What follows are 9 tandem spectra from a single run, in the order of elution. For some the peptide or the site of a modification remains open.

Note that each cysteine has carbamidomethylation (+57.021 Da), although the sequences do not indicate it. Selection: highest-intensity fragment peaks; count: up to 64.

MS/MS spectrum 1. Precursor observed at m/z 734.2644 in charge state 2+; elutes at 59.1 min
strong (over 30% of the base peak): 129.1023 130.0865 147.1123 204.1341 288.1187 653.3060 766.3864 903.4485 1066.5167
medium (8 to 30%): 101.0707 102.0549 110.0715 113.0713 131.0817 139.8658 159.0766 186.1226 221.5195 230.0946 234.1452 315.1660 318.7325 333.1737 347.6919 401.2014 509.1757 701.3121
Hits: unknown
Neutral mass: 1466.514 Da

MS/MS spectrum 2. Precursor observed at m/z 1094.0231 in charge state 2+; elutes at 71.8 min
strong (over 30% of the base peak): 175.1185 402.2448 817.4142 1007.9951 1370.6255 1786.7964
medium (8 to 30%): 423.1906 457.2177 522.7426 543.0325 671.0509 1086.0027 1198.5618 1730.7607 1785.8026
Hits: none found
Neutral mass: 2186.032 Da

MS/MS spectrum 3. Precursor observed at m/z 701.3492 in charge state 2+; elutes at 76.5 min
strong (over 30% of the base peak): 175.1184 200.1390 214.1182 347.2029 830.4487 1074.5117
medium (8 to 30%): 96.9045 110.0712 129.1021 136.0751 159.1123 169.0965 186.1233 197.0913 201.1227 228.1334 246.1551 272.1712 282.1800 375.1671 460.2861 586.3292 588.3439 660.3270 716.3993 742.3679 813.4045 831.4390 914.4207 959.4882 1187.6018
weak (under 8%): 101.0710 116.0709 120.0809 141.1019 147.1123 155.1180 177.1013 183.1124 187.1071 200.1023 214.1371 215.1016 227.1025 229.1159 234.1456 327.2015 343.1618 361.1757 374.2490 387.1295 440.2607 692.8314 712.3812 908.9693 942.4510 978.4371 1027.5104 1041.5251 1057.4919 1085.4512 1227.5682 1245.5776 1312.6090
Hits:
#1 RVEIEDAVEADR (prob. 25%)
Neutral mass: 1400.684 Da
Peak identities: 175.1184 y1; 742.3679 b6; 660.3270 y6; 813.4045 b7; 692.8314 precursor-NH3²⁺; 1227.5682 b11; 1245.5776 y11; 1041.5251 b9; 361.1757 y3

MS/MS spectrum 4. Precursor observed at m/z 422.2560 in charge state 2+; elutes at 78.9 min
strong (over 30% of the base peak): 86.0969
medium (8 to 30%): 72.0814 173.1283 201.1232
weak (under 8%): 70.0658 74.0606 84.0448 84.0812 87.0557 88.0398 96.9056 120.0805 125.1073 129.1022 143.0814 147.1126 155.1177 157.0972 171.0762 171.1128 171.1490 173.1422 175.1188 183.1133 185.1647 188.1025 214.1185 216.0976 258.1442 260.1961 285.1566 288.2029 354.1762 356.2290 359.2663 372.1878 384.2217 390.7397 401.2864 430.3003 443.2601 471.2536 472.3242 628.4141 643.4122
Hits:
#1 KNEAIIR (prob. 25%)
Neutral mass: 842.497 Da
Peak identities: 86.0969 immonium L/I; 472.3242 y4; 84.0812 immonium K-NH3; 175.1188 y1; 372.1878 b3; 87.0557 immonium N; 84.0448 immonium E-H2O; 354.1762 b3-H2O; 288.2029 y2; 401.2864 y3
Probable second peptide in the scan: LSGGVAVIK (2+), giving 147.1126 y1; 201.1232 b2; 258.1442 b3; 260.1961 y2; 359.2663 y3; 430.3003 y4; 643.4122 y7

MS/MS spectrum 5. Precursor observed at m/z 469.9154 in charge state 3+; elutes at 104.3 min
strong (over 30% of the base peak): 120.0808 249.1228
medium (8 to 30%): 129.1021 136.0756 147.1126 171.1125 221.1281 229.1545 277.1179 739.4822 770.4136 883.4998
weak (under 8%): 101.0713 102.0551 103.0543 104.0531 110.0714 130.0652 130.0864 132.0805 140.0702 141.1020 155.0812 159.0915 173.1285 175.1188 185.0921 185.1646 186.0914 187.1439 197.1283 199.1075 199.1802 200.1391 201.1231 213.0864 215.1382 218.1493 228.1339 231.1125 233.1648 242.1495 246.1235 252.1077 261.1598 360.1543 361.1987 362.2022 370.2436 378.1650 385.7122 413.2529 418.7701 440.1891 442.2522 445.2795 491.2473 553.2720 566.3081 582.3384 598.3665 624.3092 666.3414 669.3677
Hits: unidentified
Neutral mass: 1406.724 Da

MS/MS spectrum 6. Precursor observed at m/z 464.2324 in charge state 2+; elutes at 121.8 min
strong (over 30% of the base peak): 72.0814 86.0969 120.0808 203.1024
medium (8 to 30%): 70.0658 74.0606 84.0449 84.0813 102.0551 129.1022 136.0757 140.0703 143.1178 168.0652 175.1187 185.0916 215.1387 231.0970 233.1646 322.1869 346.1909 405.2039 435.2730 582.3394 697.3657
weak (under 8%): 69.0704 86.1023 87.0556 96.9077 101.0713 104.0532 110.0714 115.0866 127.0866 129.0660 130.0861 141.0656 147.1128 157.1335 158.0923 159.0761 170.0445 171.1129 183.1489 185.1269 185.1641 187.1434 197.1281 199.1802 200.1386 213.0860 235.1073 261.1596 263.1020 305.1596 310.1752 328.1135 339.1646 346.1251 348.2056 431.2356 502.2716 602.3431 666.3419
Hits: unassigned
Neutral mass: 926.450 Da

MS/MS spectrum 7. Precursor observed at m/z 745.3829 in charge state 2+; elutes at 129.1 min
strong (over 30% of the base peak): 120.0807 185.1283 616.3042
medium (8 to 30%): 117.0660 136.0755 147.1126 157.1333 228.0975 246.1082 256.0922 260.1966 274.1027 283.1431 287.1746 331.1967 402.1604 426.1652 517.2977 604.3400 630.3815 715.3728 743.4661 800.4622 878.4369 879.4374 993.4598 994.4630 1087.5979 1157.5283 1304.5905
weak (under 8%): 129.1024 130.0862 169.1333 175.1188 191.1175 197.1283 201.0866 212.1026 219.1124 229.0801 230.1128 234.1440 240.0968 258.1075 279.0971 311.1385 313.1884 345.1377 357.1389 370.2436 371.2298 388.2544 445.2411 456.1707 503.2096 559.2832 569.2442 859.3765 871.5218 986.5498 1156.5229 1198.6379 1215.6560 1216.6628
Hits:
#1 [+42.0106]-MSAATDQILEQLK (prob. 90%)
Mass error: +1.2 ppm; Backbone bonds with an ion: 9 of 12; Neutral mass: 1488.751 Da
Peak identities: 630.3815 y5; 147.1126 y1; 1087.5979 y9; 517.2977 y4; 260.1966 y2; 743.4661 y6; 986.5498 y8; 388.2544 y3; 129.1024 y1-H2O; 130.0862 y1-NH3; 371.2298 y3-NH3; 871.5218 y7; 370.2436 y3-H2O
Probable second peptide in the scan: LAFYDYVGNNPSK (2+), giving 185.1283 b2; 234.1440 y2; 331.1967 y3; 445.2411 y4; 559.2832 y5; 616.3042 y6; 715.3728 y7; 878.4369 y8; 993.4598 y9; 1156.5229 y10; 1157.5283 b10

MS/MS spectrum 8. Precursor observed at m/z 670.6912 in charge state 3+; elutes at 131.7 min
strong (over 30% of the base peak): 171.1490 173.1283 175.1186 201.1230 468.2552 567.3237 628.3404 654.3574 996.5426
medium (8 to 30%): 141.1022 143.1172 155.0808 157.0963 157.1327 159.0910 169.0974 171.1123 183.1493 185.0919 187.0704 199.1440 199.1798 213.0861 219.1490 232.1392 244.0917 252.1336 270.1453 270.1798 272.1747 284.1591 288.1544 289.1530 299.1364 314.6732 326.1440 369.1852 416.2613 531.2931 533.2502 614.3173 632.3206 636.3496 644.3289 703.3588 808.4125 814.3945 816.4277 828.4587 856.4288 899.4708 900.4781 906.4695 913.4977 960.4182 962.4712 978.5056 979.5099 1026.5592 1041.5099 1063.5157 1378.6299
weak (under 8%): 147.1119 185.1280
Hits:
#1 TVSPVSPSSATPATVPDALGR (prob. 90%)
Mass error: +4.4 ppm; Backbone bonds with an ion: 9 of 20; Neutral mass: 2009.052 Da
Peak identities: 628.3404 y6; 173.1283 a2; 996.5426 y10; 201.1230 b2; 175.1186 y1; 416.2613 y4; 828.4587 y8; 284.1591 int. VSP; 270.1453 b3-H2O; 314.6732 y6²⁺; 531.2931 y5; 288.1544 b3; 979.5099 y10-NH3; 232.1392 y2

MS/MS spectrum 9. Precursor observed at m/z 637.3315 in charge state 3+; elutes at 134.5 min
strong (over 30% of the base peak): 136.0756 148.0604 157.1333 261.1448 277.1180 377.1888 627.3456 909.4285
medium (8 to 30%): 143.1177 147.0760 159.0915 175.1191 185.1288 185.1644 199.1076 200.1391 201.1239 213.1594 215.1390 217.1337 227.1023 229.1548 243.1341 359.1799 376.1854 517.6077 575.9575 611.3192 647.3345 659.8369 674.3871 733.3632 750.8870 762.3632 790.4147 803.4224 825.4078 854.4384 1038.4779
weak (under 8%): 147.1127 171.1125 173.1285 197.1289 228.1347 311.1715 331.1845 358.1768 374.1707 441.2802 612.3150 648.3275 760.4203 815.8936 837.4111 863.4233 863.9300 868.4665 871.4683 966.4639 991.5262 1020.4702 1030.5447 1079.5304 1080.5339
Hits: none found
Neutral mass: 1908.973 Da

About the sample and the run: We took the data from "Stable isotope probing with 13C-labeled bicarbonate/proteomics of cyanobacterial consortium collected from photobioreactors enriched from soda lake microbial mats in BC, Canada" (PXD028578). Conditions of this sample: organism: cyanobacterial consortium (Candidatus Phormidium alkaliphilum with heterotrophic bacteria); material: cell pellet; treatment: 13C-bicarbonate (2% 13C); setting: stirred photobioreactor, 16:8 h light:dark. Peptides were produced with trypsin as the protease. MS instrument: Q Exactive | fragmentation: HCD.